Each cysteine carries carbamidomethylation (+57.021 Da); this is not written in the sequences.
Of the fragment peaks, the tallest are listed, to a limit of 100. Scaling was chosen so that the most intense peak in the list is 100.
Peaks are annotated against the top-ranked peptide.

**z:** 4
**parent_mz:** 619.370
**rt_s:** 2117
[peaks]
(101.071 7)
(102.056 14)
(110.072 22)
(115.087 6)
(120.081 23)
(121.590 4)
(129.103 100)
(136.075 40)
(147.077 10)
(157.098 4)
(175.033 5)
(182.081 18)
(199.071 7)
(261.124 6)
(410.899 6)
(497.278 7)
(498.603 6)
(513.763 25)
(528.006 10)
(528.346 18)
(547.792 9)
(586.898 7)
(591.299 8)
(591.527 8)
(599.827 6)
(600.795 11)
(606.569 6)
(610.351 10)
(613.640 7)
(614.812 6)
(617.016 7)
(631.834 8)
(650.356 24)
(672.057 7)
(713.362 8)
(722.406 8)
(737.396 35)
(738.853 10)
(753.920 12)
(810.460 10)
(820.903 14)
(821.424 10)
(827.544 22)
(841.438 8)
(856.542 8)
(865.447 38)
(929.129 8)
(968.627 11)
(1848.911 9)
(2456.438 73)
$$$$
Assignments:
ion	m/z
imm(Q)	101.071
imm(F)	120.081
y6	650.356
y7	737.396
y15^2+	753.920
y16^2+	810.460
y9	865.447
b9	968.627
Rank 1: KRLVTTGVLKQTKGVGASGSFRLA
Probability correct: 60%
Could also be: none of these 40%

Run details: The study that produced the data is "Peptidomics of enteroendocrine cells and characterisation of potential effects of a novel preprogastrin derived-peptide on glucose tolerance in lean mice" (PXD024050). Source organism: Mus musculus. The samples were not digested with a protease. MS used: Q Exactive.